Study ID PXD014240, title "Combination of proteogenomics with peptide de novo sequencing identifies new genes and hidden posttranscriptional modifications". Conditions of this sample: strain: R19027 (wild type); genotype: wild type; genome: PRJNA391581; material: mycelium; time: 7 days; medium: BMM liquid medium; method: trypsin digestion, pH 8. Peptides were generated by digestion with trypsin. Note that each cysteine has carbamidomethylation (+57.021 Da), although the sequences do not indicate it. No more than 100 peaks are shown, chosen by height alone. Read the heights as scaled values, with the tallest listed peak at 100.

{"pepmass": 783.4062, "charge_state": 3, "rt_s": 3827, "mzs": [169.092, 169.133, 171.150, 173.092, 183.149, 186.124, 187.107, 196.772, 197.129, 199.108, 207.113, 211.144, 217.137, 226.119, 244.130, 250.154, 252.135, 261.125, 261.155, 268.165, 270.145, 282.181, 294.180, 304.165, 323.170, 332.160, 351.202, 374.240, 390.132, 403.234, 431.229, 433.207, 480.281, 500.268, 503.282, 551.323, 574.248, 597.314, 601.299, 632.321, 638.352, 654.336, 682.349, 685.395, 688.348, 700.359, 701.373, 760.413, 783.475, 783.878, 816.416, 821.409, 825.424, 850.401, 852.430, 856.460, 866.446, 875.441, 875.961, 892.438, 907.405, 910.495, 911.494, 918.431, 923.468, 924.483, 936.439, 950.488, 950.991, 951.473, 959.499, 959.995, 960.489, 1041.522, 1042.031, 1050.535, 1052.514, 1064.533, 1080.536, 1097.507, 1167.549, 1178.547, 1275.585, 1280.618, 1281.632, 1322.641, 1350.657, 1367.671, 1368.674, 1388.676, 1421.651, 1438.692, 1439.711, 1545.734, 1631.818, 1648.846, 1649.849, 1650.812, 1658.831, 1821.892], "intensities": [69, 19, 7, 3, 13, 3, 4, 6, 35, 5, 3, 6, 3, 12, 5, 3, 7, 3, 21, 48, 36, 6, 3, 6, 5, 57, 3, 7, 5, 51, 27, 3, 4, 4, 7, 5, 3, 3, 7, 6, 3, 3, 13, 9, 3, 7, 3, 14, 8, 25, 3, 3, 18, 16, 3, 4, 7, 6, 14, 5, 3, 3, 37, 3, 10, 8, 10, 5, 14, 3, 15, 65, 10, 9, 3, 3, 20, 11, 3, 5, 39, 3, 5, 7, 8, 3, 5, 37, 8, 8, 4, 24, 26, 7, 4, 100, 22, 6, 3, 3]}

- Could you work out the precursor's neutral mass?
  2347.197 Da = 3 × (m/z − 1.00728).

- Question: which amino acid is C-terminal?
  K, that is, lysine.

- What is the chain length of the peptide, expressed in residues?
  21 residues long.

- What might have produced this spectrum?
  VPAYPATPIASLDEYKEEINK, probability 99%

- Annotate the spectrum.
  a2 (169.133) | AT internal (173.092) | PI-CO internal (183.149) | b2 (197.129) | TP internal (199.108) | PI internal (211.144) | y2-NH3 (244.130) | b3-H2O (250.154) | PAT-H2O internal (252.135) | YP internal (261.125) | y2 (261.155) | b3 (268.165) | PAT internal (270.145) | PIA internal (282.181) | PAY internal (332.160) | y3 (374.240) | a4 (403.234) | b4 (431.229) | YPAT internal (433.207) | PATPI internal (480.281) | KEEI internal (500.268) | y4 (503.282) | PAYPAT internal (601.299) | y5 (632.321) | b7-H2O (682.349) | b7 (700.359) | y6 (760.413) | y14-NH3++ (816.416) | y15-H2O++ (866.446) | y15++ (875.441) | b9 (910.495) | y7 (923.468) | y17-H2O++ (950.488) | y17-NH3++ (950.991) | y17++ (959.499) | y8 (1052.514) | y9 (1167.549) | y10 (1280.618) | y10 isotope (1281.632) | y11-NH3 (1350.657) | y11 (1367.671) | y11 isotope (1368.674) | y12-NH3 (1421.651) | y12 (1438.692) | y14-NH3 (1631.818) | y14 (1648.846) | y14 isotope (1649.849)

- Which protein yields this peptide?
  methionine--tRNA ligase (SMACR_05195, A0A8S8ZUZ7), residues 450 to 470.

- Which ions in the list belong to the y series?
  y2, y3, y4, y5, y6, y7, y8, y9, y10, y11, y12, y14, y15 and y17.

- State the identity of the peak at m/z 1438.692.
  The signal at m/z 1438.692 corresponds to y12, namely the last 12 residues (ASLDEYKEEINK), charge 1+.